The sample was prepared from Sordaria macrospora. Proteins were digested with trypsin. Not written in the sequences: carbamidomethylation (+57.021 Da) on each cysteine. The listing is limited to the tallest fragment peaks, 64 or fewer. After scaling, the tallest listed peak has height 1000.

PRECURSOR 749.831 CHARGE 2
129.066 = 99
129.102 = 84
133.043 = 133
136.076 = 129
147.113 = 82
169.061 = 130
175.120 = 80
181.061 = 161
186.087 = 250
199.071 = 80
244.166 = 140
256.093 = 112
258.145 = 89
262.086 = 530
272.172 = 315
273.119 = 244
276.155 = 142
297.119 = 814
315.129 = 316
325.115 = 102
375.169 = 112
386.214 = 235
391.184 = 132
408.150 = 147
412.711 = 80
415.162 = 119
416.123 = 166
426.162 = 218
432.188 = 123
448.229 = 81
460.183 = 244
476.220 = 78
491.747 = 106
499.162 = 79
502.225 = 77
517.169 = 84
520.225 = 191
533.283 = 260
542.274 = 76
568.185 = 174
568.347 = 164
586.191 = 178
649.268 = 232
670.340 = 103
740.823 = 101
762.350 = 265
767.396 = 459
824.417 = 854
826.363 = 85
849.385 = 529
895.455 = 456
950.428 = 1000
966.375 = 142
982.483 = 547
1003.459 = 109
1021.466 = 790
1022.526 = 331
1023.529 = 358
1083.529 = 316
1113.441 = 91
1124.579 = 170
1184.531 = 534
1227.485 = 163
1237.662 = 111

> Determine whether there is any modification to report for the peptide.
None.

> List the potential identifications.
1. EGQYATSLEEDEK	0.99

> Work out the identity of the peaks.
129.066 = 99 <unassigned>
129.102 = 84 <y1-H2O>
133.043 = 133 <unassigned>
136.076 = 129 <Imm-Y>
147.113 = 82 <y1>
169.061 = 130 <b2-H2O>
175.120 = 80 <unassigned>
181.061 = 161 <unassigned>
186.087 = 250 <unassigned>
199.071 = 80 <unassigned>
244.166 = 140 <unassigned>
256.093 = 112 <unassigned>
258.145 = 89 <y2-H2O>
262.086 = 530 <unassigned>
272.172 = 315 <unassigned>
273.119 = 244 <unassigned>
276.155 = 142 <y2>
297.119 = 814 <b3-H2O>
315.129 = 316 <b3>
325.115 = 102 <unassigned>
375.169 = 112 <unassigned>
386.214 = 235 <unassigned>
391.184 = 132 <y3>
408.150 = 147 <unassigned>
412.711 = 80 <unassigned>
415.162 = 119 <unassigned>
416.123 = 166 <unassigned>
426.162 = 218 <unassigned>
432.188 = 123 <unassigned>
448.229 = 81 <unassigned>
460.183 = 244 <b4-H2O>
476.220 = 78 <unassigned>
491.747 = 106 <unassigned>
499.162 = 79 <unassigned>
502.225 = 77 <unassigned>
517.169 = 84 <unassigned>
520.225 = 191 <y4>
533.283 = 260 <unassigned>
542.274 = 76 <unassigned>
568.185 = 174 <unassigned>
568.347 = 164 <unassigned>
586.191 = 178 <unassigned>
649.268 = 232 <y5>
670.340 = 103 <unassigned>
740.823 = 101 <p-H2O++>
762.350 = 265 <y6>
767.396 = 459 <unassigned>
824.417 = 854 <unassigned>
826.363 = 85 <unassigned>
849.385 = 529 <y7>
895.455 = 456 <unassigned>
950.428 = 1000 <y8>
966.375 = 142 <unassigned>
982.483 = 547 <unassigned>
1003.459 = 109 <y9-H2O>
1021.466 = 790 <y9>
1022.526 = 331 <unassigned>
1023.529 = 358 <unassigned>
1083.529 = 316 <unassigned>
1113.441 = 91 <unassigned>
1124.579 = 170 <unassigned>
1184.531 = 534 <y10>
1227.485 = 163 <unassigned>
1237.662 = 111 <unassigned>

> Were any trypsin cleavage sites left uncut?
Count: 0.

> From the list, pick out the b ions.
b3.

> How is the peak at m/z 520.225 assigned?
m/z 520.225 is due to y4, that is, the last 4 residues (EDEK), charge 1+.